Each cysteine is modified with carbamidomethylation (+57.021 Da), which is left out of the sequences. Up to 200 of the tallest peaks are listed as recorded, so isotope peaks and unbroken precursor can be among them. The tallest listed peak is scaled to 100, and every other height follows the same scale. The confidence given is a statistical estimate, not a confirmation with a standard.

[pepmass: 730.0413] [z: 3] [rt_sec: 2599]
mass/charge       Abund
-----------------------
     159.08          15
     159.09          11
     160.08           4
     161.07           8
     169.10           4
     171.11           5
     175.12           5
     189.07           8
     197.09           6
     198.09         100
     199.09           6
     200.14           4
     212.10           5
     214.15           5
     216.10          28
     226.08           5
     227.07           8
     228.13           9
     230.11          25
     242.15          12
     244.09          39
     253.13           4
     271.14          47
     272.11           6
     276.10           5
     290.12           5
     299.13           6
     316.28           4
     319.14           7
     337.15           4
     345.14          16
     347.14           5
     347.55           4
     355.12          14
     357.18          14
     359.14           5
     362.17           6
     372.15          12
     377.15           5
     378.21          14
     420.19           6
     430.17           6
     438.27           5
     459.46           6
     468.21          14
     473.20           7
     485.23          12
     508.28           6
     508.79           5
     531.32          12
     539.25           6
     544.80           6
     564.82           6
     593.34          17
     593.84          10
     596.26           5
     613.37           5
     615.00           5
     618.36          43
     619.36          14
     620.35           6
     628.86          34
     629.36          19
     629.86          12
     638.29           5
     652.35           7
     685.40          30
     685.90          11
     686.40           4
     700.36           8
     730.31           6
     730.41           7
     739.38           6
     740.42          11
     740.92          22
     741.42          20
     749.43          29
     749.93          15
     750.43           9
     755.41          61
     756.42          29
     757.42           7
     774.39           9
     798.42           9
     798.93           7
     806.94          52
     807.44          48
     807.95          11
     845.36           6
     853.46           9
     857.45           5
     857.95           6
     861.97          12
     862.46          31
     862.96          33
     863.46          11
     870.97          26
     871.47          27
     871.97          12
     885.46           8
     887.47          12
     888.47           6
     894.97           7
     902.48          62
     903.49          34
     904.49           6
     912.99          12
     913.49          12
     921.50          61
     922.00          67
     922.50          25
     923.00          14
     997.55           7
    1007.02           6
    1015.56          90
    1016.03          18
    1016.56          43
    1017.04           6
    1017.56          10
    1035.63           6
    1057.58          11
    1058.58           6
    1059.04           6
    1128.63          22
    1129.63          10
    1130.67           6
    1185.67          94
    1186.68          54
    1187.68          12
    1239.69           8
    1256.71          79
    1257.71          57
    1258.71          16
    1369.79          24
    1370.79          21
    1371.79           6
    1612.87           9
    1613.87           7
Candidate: ASGMTQDQLAGILFHSLRDK
Estimated confidence: 99%
Molecular formula: C94H154N28O30S; Theoretical neutral mass: 2187.1106 Da; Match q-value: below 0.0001; Taxon: Flavobacterium johnsoniae; Measured neutral mass: 2187.102 Da
Annotated peaks: 531.32 is y4+, 618.36 is y5+, 755.41 is y6+, 378.21 is y6++, 902.48 is y7+, 1015.56 is y8+, 508.28 is y8++, 1185.67 is y10+, 593.34 is y10++, 1256.71 is y11+, 628.86 is y11++, 1369.79 is y12+, 685.40 is y12++, 749.43 is y13++, 1612.87 is y14+, 806.94 is y14++, 870.97 is y15++, 921.50 is y16++, 1059.04 is y19++, 159.08 is b2+, 216.10 is b3+, 347.14 is b4+, 885.46 is y7-NH3+, 997.55 is y8-H2O+, 1239.69 is y11-NH3+, 740.42 is y13-H2O++, 740.92 is y13-NH3++, 798.42 is y14-NH3++, 861.97 is y15-H2O++, 862.46 is y15-NH3++, 912.99 is y16-NH3++, 1007.02 is y18-NH3++, 198.09 is b3-H2O+, 430.17 is b5-H2O+, 319.14 is a4+, 161.07 is GM-CO internal, 171.11 is GI internal, 189.07 is GM internal, 212.10 is TQ-H2O internal, 214.15 is QL-CO internal, 230.11 is TQ internal, 242.15 is QL internal, 244.09 is QD internal, 272.11 is GMT-H2O internal, 276.10 is SGM internal, 290.12 is GMT internal, 345.14 is TQD internal, 357.18 is DQL internal, 372.15 is QDQ internal, 377.15 is SGMT internal, 473.20 is TQDQ internal, 485.23 is QDQL internal, 160.08 is b2+ iso1, 199.09 is b3-H2O+ iso1, 508.79 is y8++ iso1, 593.84 is y10++ iso1, 619.36 is y5+ iso1, 629.36 is y11++ iso1, 629.86 is y11++ iso2, 685.90 is y12++ iso1, 741.42 is y13-NH3++ iso1, 749.93 is y13++ iso1, 750.43 is y13++ iso2, 756.42 is y6+ iso1, 757.42 is y6+ iso2, 798.93 is y14-NH3++ iso1, 807.44 is y14++ iso1, 807.95 is y14++ iso2, 862.96 is y15-NH3++ iso1, 863.46 is y15-NH3++ iso2, 871.47 is y15++ iso1, 871.97 is y15++ iso2, 903.49 is y7+ iso1, 904.49 is y7+ iso2, 913.49 is y16-NH3++ iso1, 922.00 is y16++ iso1, 922.50 is y16++ iso2, 923.00 is y16++ iso3, 1016.56 is y8+ iso1, 1017.56 is y8+ iso2, 1186.68 is y10+ iso1, 1187.68 is y10+ iso2, 1257.71 is y11+ iso1, 1258.71 is y11+ iso2, 1370.79 is y12+ iso1, 1371.79 is y12+ iso2, 1613.87 is y14+ iso1

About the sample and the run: Organism: Flavobacterium johnsoniae UW101. Experimental condition: strain: UW101; extract: SDS-PAGE gel bands, trypsin digest. Proteins were proteolysed with trypsin. Analysis was carried out on Orbitrap Fusion Lumos.